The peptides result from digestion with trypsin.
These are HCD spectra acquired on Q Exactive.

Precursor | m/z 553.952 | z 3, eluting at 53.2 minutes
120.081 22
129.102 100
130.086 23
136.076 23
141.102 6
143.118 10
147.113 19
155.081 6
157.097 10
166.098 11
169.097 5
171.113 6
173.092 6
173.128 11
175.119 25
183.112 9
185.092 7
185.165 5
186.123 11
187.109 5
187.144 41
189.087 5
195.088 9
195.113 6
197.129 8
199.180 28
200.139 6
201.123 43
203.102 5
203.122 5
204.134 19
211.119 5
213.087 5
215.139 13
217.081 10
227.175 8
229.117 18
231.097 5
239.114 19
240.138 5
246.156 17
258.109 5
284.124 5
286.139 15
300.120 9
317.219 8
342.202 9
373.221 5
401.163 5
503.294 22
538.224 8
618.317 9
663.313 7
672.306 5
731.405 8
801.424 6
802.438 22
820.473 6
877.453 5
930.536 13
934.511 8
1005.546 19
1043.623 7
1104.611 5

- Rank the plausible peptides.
  HTDTTVANFRAELGK, 0.99

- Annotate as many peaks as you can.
  y1 147.113; y2 204.134; y3 317.219; y7 820.473; y8 934.511; y9 1005.546; y10 1104.611; b2 239.114; y1-18 129.102; y1-17 130.086; y2-18 186.123; y2-17 187.109; b5-18 538.224; b12-18^2 663.313; a2 211.119; F immonium 120.081

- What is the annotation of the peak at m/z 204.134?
  The ion at m/z 204.134 is y2, corresponding to the last 2 residues (GK), charge 1+.

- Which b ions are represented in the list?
  b2.